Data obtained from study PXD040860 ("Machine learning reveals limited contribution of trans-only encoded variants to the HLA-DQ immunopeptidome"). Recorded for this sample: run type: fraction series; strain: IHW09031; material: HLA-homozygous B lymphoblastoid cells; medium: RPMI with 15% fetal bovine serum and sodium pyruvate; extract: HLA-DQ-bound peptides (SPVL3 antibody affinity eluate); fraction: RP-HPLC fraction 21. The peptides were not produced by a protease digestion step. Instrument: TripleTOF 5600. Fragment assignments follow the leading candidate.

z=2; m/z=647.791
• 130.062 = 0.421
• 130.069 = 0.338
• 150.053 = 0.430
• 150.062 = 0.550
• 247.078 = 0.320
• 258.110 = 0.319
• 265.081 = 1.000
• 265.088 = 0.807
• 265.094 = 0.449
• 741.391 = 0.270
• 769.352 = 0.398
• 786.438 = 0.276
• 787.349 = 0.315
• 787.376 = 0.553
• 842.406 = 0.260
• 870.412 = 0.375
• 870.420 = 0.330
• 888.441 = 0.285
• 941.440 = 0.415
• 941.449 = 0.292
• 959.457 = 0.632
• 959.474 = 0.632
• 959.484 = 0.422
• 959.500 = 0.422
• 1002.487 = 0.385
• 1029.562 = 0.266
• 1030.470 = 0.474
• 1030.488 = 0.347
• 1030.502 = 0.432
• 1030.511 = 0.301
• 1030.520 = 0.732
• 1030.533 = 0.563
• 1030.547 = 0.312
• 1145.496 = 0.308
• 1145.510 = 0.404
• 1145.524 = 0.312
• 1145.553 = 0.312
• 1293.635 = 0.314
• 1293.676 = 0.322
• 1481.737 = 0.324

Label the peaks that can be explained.
* 150.062 = y1 +M
* 265.088 = y2 +D
* 787.376 = b6
* 888.441 = b7 +T
* 959.457 = b8 +A
* 1030.502 = b9 +A
* 1145.524 = b10 +D
* 247.078 = y2-18
* 769.352 = b6-18
* 870.412 = b7-18
* 941.449 = b8-18
* 258.110 = int(AAD)

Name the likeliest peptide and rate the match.
EDLRSWTAADM 99%

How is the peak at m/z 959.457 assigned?
The peak at m/z 959.457 is assigned to b8, which represents the first 8 residues (EDLRSWTA), charge 1+.

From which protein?
HLA class I histocompatibility antigen, A alpha chain (HLA-A, P04439), residues 152 to 162; it is shared, with other genes numbering 1.

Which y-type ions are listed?
y1 and y2.